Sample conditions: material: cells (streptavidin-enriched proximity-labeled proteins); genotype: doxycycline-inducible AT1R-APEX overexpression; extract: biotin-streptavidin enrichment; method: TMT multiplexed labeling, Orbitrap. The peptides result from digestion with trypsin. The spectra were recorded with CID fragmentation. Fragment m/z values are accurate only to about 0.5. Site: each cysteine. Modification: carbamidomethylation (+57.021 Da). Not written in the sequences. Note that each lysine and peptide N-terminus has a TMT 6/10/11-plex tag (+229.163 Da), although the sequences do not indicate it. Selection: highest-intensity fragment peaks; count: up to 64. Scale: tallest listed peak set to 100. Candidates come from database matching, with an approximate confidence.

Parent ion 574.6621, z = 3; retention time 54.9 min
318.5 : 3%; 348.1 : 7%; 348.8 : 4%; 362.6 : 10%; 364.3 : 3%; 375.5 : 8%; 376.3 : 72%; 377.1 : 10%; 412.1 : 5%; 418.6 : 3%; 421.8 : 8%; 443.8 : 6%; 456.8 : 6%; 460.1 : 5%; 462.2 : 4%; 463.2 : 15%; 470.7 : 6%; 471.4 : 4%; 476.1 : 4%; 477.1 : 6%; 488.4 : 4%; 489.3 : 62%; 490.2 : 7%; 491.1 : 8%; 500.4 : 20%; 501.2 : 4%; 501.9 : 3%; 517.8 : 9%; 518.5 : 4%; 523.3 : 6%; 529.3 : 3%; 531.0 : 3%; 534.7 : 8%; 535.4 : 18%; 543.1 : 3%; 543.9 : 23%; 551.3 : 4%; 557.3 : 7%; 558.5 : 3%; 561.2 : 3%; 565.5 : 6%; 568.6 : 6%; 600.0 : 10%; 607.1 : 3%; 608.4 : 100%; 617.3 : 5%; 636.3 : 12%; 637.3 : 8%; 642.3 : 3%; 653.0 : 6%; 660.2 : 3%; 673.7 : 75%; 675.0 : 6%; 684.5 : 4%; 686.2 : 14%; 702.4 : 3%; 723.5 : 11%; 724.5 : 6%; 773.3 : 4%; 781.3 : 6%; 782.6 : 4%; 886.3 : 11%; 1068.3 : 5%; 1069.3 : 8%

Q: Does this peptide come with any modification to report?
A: No.

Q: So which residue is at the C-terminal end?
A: Lysine, written K.

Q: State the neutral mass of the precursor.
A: 1720.964 Da, from (m/z − 1.00728) × 3.

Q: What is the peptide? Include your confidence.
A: VPDTDEISFLK
Conf.: 0.99

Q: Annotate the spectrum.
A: 362.6 = y(4)++ | 376.3 = y(1) | 377.1 = y(1) 13C | 489.3 = y(2) | 490.2 = y(2) 13C | 500.4 = b(7)++ | 523.3 = b(3)-H2O | 534.7 = b(8)-H2O++ | 543.9 = b(8)++ | 608.4 = b(9)-H2O++ | 636.3 = y(3) | 642.3 = b(4) | 673.7 = b(10)++ | 723.5 = y(4) | 724.5 = y(4) 13C | 886.3 = b(6)

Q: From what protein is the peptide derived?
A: Ras GTPase-activating protein 1 (RASA1, P20936), residues 293 to 303.